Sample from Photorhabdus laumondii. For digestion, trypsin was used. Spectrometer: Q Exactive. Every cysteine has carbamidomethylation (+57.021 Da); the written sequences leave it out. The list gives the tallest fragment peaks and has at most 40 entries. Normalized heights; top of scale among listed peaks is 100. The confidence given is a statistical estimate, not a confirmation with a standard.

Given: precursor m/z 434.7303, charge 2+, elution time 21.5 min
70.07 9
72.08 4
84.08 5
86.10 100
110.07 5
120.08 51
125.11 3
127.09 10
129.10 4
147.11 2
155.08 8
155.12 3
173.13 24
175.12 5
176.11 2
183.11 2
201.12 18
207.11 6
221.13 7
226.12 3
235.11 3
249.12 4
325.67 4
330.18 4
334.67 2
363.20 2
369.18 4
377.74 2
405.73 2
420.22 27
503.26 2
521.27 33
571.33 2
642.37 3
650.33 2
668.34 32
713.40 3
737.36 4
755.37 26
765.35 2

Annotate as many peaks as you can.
[(86.10, "imm(L/I)"), (120.08, "imm(F)"), (173.13, "a(2)"), (175.12, "y(1)"), (183.11, "b(2)-H2O"), (201.12, "b(2)"), (207.11, "int. SF-CO"), (221.13, "int. FT-CO"), (235.11, "int. SF"), (249.12, "int. FT"), (325.67, "y(6)-H2O²⁺"), (330.18, "b(3)-H2O"), (334.67, "y(6)²⁺"), (363.20, "y(3)"), (369.18, "y(7)-H2O²⁺"), (420.22, "y(4)"), (503.26, "y(5)-H2O"), (521.27, "y(5)"), (650.33, "y(6)-H2O"), (668.34, "y(6)"), (737.36, "y(7)-H2O"), (755.37, "y(7)")]

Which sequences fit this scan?
LSFTGSTR (prob. 0.99)

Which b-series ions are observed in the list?
b2.

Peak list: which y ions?
y1, y3, y4, y5, y6 and y7.

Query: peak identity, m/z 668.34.
At m/z 668.34: y(6), corresponding to the last 6 residues (FTGSTR), charge 1+.